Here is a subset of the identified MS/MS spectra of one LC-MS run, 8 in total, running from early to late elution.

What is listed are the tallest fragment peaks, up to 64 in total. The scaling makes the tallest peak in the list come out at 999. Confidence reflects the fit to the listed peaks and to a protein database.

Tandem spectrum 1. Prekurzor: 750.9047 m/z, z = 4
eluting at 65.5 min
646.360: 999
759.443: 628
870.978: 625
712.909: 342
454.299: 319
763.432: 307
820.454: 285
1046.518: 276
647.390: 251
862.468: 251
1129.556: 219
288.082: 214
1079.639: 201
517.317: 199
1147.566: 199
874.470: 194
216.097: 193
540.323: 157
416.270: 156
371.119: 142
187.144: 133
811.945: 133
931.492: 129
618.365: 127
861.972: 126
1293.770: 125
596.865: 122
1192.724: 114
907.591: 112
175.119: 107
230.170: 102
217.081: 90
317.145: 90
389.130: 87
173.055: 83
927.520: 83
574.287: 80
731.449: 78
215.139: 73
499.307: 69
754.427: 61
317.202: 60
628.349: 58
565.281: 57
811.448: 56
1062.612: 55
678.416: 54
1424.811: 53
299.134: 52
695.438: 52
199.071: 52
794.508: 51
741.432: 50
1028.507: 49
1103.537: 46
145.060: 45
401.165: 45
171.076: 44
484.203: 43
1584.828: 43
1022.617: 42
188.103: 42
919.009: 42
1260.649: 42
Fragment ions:
  646.36 b4
  759.44 b5
  870.98 y13++
  712.91 y10++
  454.30 y5++
  763.43 y11++
  820.45 y12++
  1046.52 b8
  647.39 y9++
  862.47 y13-NH3++
  1129.56 b9-H2O
  288.08 internal N(deam)GD
  1079.64 y7
  517.32 b3
  1147.57 b9
  874.47 b6
  216.10 internal TN
  540.32 y7++
  416.27 b2
  187.14 internal TI-CO
  811.95 y12-NH3++
  931.49 b7
  618.37 a4
  861.97 y13-H2O++
  1293.77 y9
  596.87 y8++
  1192.72 y8
  907.59 y5
  175.12 y1
  230.17 cleaved tag
  217.08 internal DT
  317.15 internal TNT
  389.13 internal N(deam)GDT
  173.06 internal N(deam)G
  927.52 y14++
  731.45 a5
  215.14 internal TI
  499.31 b3-H2O
  754.43 y11-H2O++
  317.20 b1
  628.35 b4-H2O
  811.45 y12-H2O++
  1062.61 y7-NH3
  678.42 y3-NH3
  1424.81 y10
  299.13 internal TNT-H2O
  695.44 y3
  199.07 internal DT-H2O
  794.51 y4
  741.43 b5-H2O
  1028.51 b8-H2O
  145.06 internal N(deam)G-CO
  401.17 internal LN(deam)GD
  1022.62 y6
  188.10 internal TN-CO
  919.01 y14-NH3++
  1260.65 b10
Best hit: (tmt)-SVTELN(deam)GDTITNTMTLGDIVYK(tmt)R
P(correct): 0.99

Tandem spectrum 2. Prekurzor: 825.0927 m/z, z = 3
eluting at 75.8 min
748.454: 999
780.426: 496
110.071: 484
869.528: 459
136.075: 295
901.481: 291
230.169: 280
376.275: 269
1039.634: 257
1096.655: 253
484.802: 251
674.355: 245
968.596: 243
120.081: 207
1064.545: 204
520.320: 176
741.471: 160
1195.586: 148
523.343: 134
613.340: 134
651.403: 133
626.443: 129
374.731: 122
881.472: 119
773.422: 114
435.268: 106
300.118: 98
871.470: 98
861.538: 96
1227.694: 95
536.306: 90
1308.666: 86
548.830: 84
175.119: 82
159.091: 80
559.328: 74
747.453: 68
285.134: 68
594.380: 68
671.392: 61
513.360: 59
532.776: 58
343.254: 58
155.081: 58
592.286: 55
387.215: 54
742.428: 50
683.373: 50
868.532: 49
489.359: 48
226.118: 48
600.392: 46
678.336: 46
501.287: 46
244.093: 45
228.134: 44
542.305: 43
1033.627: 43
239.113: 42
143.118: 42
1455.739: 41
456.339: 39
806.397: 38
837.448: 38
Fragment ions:
  780.43 y4
  110.07 imm(H)
  136.08 imm(Y)
  901.48 b6
  230.17 cleaved tag
  376.28 y1
  674.36 b4
  120.08 imm(F)
  1064.55 b7
  1195.59 b8
  881.47 y5
  773.42 b5
  536.31 y2
  1308.67 b9
  559.33 b3
  683.37 y3
  1455.74 b10
Best hit: (tmt)-TLDDVQYMIFHTPFC(cam)K(tmt)
P(correct): 0.99

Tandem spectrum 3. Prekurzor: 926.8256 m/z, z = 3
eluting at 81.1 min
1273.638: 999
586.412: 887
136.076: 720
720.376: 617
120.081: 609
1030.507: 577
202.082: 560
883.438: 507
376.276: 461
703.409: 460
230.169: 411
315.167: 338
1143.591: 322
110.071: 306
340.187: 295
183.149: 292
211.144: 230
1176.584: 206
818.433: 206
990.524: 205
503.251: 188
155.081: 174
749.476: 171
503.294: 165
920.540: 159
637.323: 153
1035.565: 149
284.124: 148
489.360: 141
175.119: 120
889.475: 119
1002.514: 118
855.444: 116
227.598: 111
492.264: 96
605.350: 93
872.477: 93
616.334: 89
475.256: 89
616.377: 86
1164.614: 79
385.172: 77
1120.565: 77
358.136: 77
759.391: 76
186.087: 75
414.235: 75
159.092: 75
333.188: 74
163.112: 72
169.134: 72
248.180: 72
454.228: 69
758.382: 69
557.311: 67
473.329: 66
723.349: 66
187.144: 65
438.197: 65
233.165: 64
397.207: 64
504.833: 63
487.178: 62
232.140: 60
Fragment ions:
  586.41 y3
  136.08 imm(Y)
  720.38 b4
  120.08 imm(F)
  1030.51 b6
  883.44 b5
  376.28 y1
  230.17 cleaved tag
  1143.59 b7
  183.15 internal PL-CO
  211.14 internal PL
  749.48 y4
  920.54 y6
  1035.57 y7
  489.36 y2
  1002.51 a6
  855.44 a5
  492.26 b2
  605.35 b3
  1164.61 y8
  186.09 internal GQ
Best hit: (tmt)-DFIDYFLINGGQEN(deam)GNYPLK(tmt) via the M+2 peak
P(correct): 0.85

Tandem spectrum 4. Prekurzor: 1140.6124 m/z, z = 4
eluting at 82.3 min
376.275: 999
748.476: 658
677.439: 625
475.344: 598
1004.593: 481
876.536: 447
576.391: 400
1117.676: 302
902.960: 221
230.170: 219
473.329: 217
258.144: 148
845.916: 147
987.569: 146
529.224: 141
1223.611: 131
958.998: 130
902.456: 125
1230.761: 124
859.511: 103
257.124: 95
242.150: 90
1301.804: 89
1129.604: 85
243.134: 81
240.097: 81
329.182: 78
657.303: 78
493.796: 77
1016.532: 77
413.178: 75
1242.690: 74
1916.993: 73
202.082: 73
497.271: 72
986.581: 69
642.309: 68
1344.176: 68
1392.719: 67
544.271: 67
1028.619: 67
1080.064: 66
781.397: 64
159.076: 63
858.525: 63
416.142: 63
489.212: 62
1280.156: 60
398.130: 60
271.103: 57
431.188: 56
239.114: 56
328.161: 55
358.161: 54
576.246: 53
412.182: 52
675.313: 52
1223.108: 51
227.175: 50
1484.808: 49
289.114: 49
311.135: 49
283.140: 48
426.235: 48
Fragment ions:
  376.28 y1
  748.48 y5
  677.44 y4
  475.34 y2
  1004.59 y7
  876.54 y6
  576.39 y3
  1117.68 y8
  902.96 b15++ 13C
  230.17 cleaved tag
  258.14 b3
  845.92 b14++
  987.57 y7-NH3
  1223.61 b21++ 13C
  959.00 b16++
  902.46 b15++
  1230.76 y9
  859.51 y6-NH3
  257.12 internal QQ
  242.15 internal IQ
  1301.80 y10
  243.13 internal EL
  329.18 b4
  657.30 b7-H2O
  493.80 y7-H2O++
  1916.99 b16
  202.08 internal SN
  986.58 y7-H2O
  1344.18 b23++
  1080.06 b18++
  781.40 b13++
  159.08 b2
  858.53 y6-H2O
  416.14 internal EGND
  489.21 b5
  271.10 internal SNS-H2O
  328.16 internal QAQ
  358.16 internal DEL
  576.25 b6
  675.31 b7
  1223.11 b21++
  227.18 internal LI
  289.11 internal SNS
Best hit: TGVAC(cam)SVSQAQK(tmt)DELILEGNDIELVSNSAALIQQATTVK(tmt)
P(correct): 0.99

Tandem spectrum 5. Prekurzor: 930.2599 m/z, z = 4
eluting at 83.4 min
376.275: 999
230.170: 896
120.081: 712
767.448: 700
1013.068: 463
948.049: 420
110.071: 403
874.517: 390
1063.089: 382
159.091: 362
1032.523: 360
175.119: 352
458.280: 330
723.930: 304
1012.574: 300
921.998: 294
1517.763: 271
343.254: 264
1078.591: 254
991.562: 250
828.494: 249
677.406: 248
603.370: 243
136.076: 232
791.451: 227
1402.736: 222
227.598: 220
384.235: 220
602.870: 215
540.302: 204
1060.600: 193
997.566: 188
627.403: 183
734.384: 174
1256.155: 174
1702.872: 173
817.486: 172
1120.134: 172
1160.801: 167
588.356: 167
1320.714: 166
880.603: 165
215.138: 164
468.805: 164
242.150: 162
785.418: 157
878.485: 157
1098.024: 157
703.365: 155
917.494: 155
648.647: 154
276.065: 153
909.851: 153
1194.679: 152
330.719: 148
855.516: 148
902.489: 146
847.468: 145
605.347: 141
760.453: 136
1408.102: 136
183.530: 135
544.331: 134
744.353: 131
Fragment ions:
  376.28 y1
  230.17 cleaved tag
  120.08 imm(F)
  767.45 y9++
  1013.07 y13++ 13C
  948.05 y12++
  874.52 y11++
  1063.09 y14++
  723.93 y8++
  1012.57 y13++
  1078.59 b10
  991.56 b9
  677.41 b6
  603.37 y6++ 13C
  791.45 b7
  384.24 b3
  602.87 y6++
  1060.60 b10-H2O
  734.38 y4
  1320.71 b12
  215.14 internal LT
  878.49 b8
  847.47 y5
  605.35 y3
Best hit: LRNPPVNSLSLEC(cam)LTEFTISLEK(tmt)LENDK(tmt)
P(correct): 0.99

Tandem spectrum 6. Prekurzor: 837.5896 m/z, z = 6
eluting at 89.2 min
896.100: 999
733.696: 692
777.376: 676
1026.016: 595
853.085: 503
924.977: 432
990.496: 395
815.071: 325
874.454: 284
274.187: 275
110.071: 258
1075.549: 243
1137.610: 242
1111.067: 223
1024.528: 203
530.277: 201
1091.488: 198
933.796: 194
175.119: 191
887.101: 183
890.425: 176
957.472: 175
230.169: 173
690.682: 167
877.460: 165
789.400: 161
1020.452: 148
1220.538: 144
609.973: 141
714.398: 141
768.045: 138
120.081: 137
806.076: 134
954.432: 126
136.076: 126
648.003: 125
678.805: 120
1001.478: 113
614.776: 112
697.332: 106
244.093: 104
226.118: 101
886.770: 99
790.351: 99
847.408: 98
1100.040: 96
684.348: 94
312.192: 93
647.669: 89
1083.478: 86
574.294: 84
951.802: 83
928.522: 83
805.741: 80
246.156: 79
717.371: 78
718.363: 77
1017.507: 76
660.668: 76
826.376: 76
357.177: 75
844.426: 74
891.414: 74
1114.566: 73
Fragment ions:
  896.10 b19+++
  733.70 b15+++
  777.38 b16+++
  1026.02 y15++
  853.09 b18+++
  924.98 y13++
  990.50 y14++
  815.07 b17+++
  874.45 y12++
  274.19 y2
  110.07 imm(H)
  1075.55 y16++
  1111.07 y17++
  530.28 b3
  1091.49 b8
  933.80 b20+++
  175.12 y1
  957.47 b21+++
  230.17 cleaved tag
  690.68 b14+++
  789.40 y10++
  1020.45 b7
  1220.54 y9
  609.97 b12+++
  954.43 y7
  136.08 imm(Y)
  648.00 b13+++ 13C
  678.81 b10++
  614.78 b9++
  697.33 y5
  244.09 internal QD
  1100.04 b15++
  684.35 y15+++
  647.67 b13+++
  1083.48 y8
  717.37 y16+++
  1017.51 y15-NH3++
  660.67 y14+++
  826.38 y6
  357.18 internal INE
  891.41 b6
Best hit: (tmt)-GQDMETEAHQNK(tmt)LEEMINELAVAMTAVK(tmt)HEQEYMEVR via the M+1 peak
P(correct): 0.98

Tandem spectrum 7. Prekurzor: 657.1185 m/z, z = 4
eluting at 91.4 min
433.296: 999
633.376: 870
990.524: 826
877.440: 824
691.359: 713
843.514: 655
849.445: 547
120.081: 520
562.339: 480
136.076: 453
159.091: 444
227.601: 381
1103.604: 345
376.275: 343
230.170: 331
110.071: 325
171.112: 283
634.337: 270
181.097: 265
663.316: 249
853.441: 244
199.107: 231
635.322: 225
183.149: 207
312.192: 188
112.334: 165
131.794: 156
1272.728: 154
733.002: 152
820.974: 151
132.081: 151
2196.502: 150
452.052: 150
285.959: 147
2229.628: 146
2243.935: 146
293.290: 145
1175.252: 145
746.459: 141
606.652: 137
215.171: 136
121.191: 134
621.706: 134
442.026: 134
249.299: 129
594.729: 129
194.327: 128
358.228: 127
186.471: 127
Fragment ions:
  433.30 y2
  633.38 y4
  990.52 b6
  877.44 b5
  691.36 b4
  843.51 y6
  849.45 a5
  120.08 imm(F)
  562.34 y3
  136.08 imm(Y)
  159.09 imm(W)
  1103.60 b7
  376.28 y1
  230.17 cleaved tag
  171.11 internal PT-CO
  634.34 b3
  181.10 internal PT-H2O
  199.11 internal PT
  312.19 internal IPT
  746.46 y5
  358.23 b1
Best hit: (tmt)-QEFGWIIPTLM(ox)GYPLAEGK(tmt) via the M+1 peak
P(correct): 0.85

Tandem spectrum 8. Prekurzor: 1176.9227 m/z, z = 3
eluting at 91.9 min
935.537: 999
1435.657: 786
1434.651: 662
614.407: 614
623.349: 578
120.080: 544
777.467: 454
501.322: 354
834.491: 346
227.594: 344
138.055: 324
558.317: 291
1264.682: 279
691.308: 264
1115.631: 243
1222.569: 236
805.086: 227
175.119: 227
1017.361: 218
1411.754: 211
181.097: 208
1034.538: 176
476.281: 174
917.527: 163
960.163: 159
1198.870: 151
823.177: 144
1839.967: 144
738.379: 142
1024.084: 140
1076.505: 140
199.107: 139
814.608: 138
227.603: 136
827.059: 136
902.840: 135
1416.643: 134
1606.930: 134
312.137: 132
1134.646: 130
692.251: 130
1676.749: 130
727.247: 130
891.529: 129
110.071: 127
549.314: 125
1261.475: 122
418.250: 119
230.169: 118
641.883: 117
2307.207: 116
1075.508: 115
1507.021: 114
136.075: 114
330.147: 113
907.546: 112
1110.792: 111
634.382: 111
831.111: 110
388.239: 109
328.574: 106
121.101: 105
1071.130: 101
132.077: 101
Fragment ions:
  935.54 b7
  1435.66 y12 13C
  1434.65 y12
  614.41 b4
  623.35 y5
  120.08 imm(F)
  777.47 b5
  501.32 b3
  834.49 b6
  1264.68 b10
  691.31 internal PTMFVD
  1115.63 b9-H2O
  1222.57 y10
  175.12 y1
  1411.75 b11
  181.10 internal TP-H2O
  476.28 y4
  917.53 b7-H2O
  738.38 y6
  1076.51 y9 13C
  199.11 internal TP
  1416.64 y12-H2O
  312.14 internal PTM-H2O
  1676.75 y14
  230.17 cleaved tag
  1075.51 y9
  136.08 imm(Y)
  330.15 internal PTM
  907.55 a7
  388.24 b2
Best hit: (tmt)-GTLLYGTPTMFVDILNQPDFSSYDFTSIR via the M+1 peak
P(correct): 0.95

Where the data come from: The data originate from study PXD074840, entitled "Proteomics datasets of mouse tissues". Sample origin: Mus musculus. Conditions of this sample: strain: C57BL/6N; sex: male and female mixed in TMT set. Peptides were generated by digestion with trypsin. Instrument and fragmentation method: Orbitrap Exploris 240, HCD.